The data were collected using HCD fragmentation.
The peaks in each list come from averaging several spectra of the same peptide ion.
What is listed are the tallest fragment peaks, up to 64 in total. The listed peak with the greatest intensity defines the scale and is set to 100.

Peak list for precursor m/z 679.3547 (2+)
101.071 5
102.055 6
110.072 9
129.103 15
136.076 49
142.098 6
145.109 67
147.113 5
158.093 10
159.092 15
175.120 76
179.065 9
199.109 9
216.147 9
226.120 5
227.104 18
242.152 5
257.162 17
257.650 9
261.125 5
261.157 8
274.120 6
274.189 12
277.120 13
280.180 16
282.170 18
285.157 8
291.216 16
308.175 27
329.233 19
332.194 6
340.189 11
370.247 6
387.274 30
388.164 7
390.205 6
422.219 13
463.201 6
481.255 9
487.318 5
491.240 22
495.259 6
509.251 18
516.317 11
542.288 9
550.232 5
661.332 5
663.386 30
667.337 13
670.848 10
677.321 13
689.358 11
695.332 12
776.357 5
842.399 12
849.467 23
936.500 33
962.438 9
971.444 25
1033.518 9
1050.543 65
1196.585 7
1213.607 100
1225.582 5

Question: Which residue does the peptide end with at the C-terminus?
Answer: It is arginine (R).

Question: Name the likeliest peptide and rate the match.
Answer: [+144.1021]-YNSWFEIVR 0.99

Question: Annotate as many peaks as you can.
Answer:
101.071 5 unassigned
102.055 6 imm E
110.072 9 unassigned
129.103 15 unassigned
136.076 49 imm Y
142.098 6 unassigned
145.109 67 tag ion
147.113 5 unassigned
158.093 10 y1-NH3
159.092 15 imm W
175.120 76 y1
179.065 9 unassigned
199.109 9 unassigned
216.147 9 unassigned
226.120 5 unassigned
227.104 18 unassigned
242.152 5 unassigned
257.162 17 y2-NH3
257.650 9 unassigned
261.125 5 unassigned
261.157 8 unassigned
274.120 6 int. SW
274.189 12 y2
277.120 13 int. FE
280.180 16 a1
282.170 18 unassigned
285.157 8 unassigned
291.216 16 unassigned
308.175 27 b1
329.233 19 unassigned
332.194 6 y5^2
340.189 11 unassigned
370.247 6 y3-NH3
387.274 30 y3
388.164 7 int. NSW
390.205 6 int. FEI
422.219 13 b2
463.201 6 int. WFE
481.255 9 a3
487.318 5 unassigned
491.240 22 b3-H2O
495.259 6 unassigned
509.251 18 b3
516.317 11 y4
542.288 9 unassigned
550.232 5 int. SWFE
661.332 5 unassigned
663.386 30 y5
667.337 13 a4
670.848 10 precursor-NH3^2
677.321 13 b4-H2O
689.358 11 unassigned
695.332 12 b4
776.357 5 unassigned
842.399 12 b5
849.467 23 y6
936.500 33 y7
962.438 9 unassigned
971.444 25 b6
1033.518 9 y8-NH3
1050.543 65 y8
1196.585 7 unassigned
1213.607 100 unassigned
1225.582 5 unassigned

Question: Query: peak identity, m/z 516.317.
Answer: For m/z 516.317, the assignment is y4: the last 4 residues (EIVR), charge 1+.

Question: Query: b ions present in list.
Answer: b1, b2, b3, b4, b5 and b6.